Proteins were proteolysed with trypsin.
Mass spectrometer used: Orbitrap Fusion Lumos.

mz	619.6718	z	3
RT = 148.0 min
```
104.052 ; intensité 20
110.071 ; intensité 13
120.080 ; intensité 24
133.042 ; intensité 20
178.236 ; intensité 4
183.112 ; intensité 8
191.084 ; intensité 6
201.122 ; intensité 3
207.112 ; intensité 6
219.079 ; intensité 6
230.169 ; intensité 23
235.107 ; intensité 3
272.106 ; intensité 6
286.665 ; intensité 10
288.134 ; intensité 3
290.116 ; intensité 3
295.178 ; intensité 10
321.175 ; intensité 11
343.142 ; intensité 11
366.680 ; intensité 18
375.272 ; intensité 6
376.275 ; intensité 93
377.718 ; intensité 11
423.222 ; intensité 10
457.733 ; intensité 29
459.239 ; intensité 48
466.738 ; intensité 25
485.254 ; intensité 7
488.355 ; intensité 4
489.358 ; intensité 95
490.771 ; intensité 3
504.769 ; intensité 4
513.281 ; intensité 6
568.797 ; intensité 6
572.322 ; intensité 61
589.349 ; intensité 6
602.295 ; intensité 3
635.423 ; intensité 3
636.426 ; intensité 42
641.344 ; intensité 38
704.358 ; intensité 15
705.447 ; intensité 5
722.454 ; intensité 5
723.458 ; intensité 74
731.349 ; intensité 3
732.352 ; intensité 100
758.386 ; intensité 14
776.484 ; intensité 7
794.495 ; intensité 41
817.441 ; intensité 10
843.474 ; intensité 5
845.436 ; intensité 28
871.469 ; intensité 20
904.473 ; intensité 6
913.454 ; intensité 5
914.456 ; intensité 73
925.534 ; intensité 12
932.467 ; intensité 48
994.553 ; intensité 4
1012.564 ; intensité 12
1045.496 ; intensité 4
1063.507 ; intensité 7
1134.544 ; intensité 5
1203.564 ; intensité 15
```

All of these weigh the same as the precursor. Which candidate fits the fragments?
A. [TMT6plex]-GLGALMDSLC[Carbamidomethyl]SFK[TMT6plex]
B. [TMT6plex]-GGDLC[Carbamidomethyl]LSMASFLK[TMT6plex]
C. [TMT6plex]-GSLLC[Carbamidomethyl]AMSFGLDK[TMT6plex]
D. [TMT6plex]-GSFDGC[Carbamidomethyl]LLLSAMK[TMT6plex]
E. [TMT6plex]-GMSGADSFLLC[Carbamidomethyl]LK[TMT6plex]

B, sequence [TMT6plex]-GGDLC[Carbamidomethyl]LSMASFLK[TMT6plex]. b and y ions that find a matching peak: 1 for A, 14 for B, 1 for C, 1 for D and 2 for E.

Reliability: 99%
Explained peaks: 104.052 [immonium M], 120.080 [immonium F], 133.042 [immonium C(cam)], 183.112 [int(LS-H2O)], 191.084 [int(SM-CO)], 201.122 [int(LS)], 207.112 [int(SF-CO)], 219.079 [int(SM)], 230.169 [whole tag], 235.107 [int(SF)], 272.106 [int(SMA-H2O)], 290.116 [int(SMA)], 376.275 [y_1], 459.239 [b_3], 489.358 [y_2], 572.322 [b_4], 636.426 [y_3], 704.358 [a_5], 705.447 [y_4-H2O], 723.458 [y_4], 732.352 [b_5], 776.484 [y_5-H2O], 794.495 [y_5], 817.441 [a_6], 845.436 [b_6], 904.473 [a_7], 914.456 [b_7-H2O], 925.534 [y_6], 932.467 [b_7], 994.553 [y_7-H2O], 1012.564 [y_7], 1045.496 [b_8-H2O], 1063.507 [b_8], 1134.544 [b_9], 1203.564 [b_10-H2O]